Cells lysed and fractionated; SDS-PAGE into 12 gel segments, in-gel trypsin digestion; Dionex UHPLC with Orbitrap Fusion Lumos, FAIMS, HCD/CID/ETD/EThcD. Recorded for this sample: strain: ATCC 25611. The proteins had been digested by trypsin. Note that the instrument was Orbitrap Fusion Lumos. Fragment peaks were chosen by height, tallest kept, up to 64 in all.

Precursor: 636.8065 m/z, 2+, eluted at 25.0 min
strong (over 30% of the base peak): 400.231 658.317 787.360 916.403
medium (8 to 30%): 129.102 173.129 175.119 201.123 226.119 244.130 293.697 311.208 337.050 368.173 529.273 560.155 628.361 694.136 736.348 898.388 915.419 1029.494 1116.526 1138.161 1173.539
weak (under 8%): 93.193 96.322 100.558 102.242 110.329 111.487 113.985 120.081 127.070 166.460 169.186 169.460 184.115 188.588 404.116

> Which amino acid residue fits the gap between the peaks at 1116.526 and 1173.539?
Subtraction gives 57.013, which matches the residue mass of glycine (G) (57.021).

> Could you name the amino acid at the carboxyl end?
Arginine, i.e. R.

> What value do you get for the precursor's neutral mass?
Applying (m/z − 1.00728) × 2 yields 1271.598 Da.

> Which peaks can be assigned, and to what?
y1 (175.119) | y3 (400.231) | y4 (529.273) | y5 (658.317) | y6 (787.360) | y7 (916.403) | y8 (1029.494) | y9 (1116.526) | y10 (1173.539) | b3 (244.130) | y7-18 (898.388) | b3-18 (226.119) | a2 (129.102) | int. SI-28 (173.129) | int. SI (201.123)

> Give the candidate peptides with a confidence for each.
VGSIQ[+0.9840]EEEPQR
Probability: 0.98
Next best: none found